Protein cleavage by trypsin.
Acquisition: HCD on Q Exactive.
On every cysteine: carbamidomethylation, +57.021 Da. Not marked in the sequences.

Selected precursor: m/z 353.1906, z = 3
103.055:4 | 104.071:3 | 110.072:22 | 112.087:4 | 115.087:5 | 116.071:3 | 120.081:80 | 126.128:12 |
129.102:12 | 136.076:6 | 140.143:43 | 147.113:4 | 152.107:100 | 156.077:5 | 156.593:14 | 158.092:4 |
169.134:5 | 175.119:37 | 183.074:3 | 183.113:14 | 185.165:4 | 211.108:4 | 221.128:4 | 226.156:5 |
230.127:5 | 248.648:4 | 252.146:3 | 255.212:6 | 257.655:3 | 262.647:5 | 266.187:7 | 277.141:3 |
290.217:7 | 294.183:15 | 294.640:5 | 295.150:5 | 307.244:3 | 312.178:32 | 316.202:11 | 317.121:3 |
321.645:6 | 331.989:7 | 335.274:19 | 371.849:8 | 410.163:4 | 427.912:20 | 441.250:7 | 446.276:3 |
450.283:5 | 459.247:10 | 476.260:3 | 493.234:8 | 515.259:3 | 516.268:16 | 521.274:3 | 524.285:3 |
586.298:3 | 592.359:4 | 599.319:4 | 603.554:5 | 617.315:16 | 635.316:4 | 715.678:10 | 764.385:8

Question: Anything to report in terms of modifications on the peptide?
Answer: Yes, as follows: crotonylation on K2.

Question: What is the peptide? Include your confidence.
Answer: {"PK[Crotonyl]FTGFHR": "90%"}

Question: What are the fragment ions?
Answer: 175.119 = y1, 312.178 = y2, 156.593 = y2²⁺, 459.247 = y3, 230.127 = y3²⁺, 516.268 = y4, 617.315 = y5, 764.385 = y6, 294.183 = b2, 441.250 = b3, 221.128 = b3²⁺, 599.319 = b5, 158.092 = y1-NH3, 295.150 = y2-NH3, 524.285 = b4-H2O, 262.647 = b4-H2O²⁺, 266.187 = a2, 110.072 = Imm-H, 112.087 = Imm-R-NH3, 120.081 = Imm-F

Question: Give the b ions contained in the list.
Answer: b2, b3 and b5.

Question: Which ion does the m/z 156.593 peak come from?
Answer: m/z 156.593 is assigned as y2²⁺, that is, the last 2 residues (HR), charge 2+.